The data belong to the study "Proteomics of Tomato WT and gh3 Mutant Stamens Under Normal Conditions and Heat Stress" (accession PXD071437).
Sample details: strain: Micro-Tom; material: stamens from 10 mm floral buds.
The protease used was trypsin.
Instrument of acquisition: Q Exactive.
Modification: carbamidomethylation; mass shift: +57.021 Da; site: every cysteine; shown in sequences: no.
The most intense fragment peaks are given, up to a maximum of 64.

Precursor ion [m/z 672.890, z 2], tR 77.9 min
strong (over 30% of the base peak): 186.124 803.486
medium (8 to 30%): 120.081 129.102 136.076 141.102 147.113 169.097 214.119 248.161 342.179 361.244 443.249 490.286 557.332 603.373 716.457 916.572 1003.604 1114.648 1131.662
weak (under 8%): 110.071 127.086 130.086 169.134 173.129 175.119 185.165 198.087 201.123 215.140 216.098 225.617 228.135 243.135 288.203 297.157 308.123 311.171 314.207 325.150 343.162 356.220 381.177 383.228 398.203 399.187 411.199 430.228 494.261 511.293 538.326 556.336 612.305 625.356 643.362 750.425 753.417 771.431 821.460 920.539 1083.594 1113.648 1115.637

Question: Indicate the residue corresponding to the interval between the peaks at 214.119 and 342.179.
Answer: Here the gap is 128.060, a match for glutamine (Q) with its residue mass of 128.059.

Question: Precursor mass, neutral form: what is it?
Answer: By the relation M = (m/z − 1.00728) × 2, M is 1343.765 Da.

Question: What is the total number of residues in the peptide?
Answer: 12 residues.

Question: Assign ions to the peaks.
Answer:
ion	m/z
y(1)-H2O	129.10
y(1)-NH3	130.09
y(1)	147.11
int SL-CO	173.13
a(2)	186.12
int QS-H2O	198.09
int SL	201.12
b(2)	214.12
int IT	215.14
int QS	216.10
int VQ	228.14
int LE	243.14
y(2)	248.16
int LSI	314.21
b(3)-NH3	325.15
b(3)	342.18
int ILE	356.22
y(3)	361.24
b(4)-H2O	411.20
int SILE	443.25
y(4)	490.29
y(10)-H2O 2+	557.33
y(5)	603.37
y(6)	716.46
y(7)	803.49
y(8)	916.57
y(9)	1003.60
y(10)-H2O	1113.65
y(10)	1131.66

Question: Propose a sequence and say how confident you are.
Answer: NVQSLSILEITK (secure)

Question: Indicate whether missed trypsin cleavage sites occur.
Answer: No.

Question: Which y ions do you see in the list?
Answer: y1, y2, y3, y4, y5, y6, y7, y8, y9 and y10.